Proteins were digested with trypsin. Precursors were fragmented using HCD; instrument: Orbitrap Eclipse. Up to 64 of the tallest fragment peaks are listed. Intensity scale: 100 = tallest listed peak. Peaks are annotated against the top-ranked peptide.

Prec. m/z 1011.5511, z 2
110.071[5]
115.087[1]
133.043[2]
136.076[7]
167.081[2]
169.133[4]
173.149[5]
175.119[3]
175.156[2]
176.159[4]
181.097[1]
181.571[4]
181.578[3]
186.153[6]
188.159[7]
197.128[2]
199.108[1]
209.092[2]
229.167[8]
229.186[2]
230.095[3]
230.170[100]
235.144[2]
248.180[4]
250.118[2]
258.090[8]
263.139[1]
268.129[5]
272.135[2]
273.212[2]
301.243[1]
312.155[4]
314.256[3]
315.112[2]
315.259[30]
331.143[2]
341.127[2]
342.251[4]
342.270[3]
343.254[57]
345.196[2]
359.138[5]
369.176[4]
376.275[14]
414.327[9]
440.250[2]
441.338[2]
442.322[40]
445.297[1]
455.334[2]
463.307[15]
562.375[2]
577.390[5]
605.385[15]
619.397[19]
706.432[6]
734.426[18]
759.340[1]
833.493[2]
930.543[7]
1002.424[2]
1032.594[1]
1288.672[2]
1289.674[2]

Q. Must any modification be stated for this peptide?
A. Modified: yes (a TMT 6/10/11-plex tag on the N-terminus, carbamidomethylation on C6 and a TMT 6/10/11-plex tag on K14).

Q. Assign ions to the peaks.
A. 376.275 (y1 +K(tmt)); 463.307 (y2 +S); 562.375 (y3 +V); 619.397 (y4 +G); 833.493 (y6 +VD); 930.543 (y7 +P); 343.254 (b1 +(tmt)-L); 442.322 (b2 +V); 605.385 (b3 +Y); 734.426 (b4 +E); 1288.672 (b9); 445.297 (y2-18); 315.259 (a1); 414.327 (a2); 577.390 (a3); 706.432 (a4); 169.133 (int(PV-28)); 181.097 (int(TP-18)); 197.128 (int(PV)); 199.108 (int(TP)); 230.095 (int(PC(cam)-28)); 235.144 (int(VY-28)); 258.090 (int(PC(cam))); 263.139 (int(VY)); 312.155 (int(PVD)); 341.127 (int(PC(cam)T-18)); 359.138 (int(PC(cam)T)); 369.176 (int(PVDG)); 133.043 (immonium C(cam)); 136.076 (immonium Y); 230.170 (whole tag); 1289.674 (b9 M+1)

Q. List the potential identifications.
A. (tmt)-LVYEPC(cam)TPVDGVSK(tmt) 99%